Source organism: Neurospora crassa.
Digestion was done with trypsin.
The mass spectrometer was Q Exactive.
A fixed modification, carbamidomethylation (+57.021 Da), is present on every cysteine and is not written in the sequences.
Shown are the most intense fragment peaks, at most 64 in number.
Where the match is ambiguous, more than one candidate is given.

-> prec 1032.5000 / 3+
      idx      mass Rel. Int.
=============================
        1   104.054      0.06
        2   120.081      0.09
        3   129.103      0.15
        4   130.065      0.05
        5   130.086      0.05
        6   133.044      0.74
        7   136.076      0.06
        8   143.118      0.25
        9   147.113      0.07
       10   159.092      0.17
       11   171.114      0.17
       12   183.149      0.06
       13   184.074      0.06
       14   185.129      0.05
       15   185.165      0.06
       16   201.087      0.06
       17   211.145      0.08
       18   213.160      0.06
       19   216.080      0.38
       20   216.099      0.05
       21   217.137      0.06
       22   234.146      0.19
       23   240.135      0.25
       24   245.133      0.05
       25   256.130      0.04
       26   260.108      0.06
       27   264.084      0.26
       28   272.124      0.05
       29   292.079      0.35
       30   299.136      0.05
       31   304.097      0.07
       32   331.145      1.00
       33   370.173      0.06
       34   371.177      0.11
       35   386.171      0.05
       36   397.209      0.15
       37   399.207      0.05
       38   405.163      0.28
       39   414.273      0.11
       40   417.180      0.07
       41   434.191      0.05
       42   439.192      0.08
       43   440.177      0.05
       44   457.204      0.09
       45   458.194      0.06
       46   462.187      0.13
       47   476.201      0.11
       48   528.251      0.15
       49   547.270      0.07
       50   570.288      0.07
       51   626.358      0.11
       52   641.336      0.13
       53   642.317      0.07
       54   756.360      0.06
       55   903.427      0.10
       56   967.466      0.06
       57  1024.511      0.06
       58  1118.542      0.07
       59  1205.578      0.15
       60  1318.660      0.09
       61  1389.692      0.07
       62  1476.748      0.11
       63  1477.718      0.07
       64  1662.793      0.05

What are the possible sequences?
AVCMLSNTTAIAEAWSALSSKFDLMYSK
Assignment confidence: very high, 99%

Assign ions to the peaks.
147.113 = y1 +K; 234.146 = y2 +S; 397.209 = y3 +Y; 528.251 = y4 +M; 641.336 = y5 +L; 756.360 = y6 +D; 903.427 = y7 +F; 1118.542 = y9 +SK; 1205.578 = y10 +S; 1318.660 = y11 +L; 1389.692 = y12 +A; 1476.748 = y13 +S; 1662.793 = y14 +W; 967.466 = y17(2+) +AEA; 171.114 = b2 +AV; 331.145 = b3 +C; 462.187 = b4 +M; 129.103 = y1-18; 130.086 = y1-17; 370.173 = y6-17(2+); 143.118 = a2; 434.191 = a4; 185.129 = int. AI; 201.087 = int. AE; 216.099 = int. NT; 217.137 = int. ML-28; 245.133 = int. ML; 260.108 = int. VC; 264.084 = int. CM-28; 272.124 = int. AEA; 292.079 = int. CM; 405.163 = int. CML; 104.054 = Imm-M; 120.081 = Imm-F; 133.044 = Imm-C(cam); 136.076 = Imm-Y; 159.092 = Imm-W

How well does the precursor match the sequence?
-1.0 ppm, based on a calculated m/z of 1032.5011.

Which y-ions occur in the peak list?
y1, y2, y3, y4, y5, y6, y7, y9, y10, y11, y12, y13, y14 and y17.

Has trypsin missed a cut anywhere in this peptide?
missed=1; after K21.

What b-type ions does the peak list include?
b2, b3 and b4.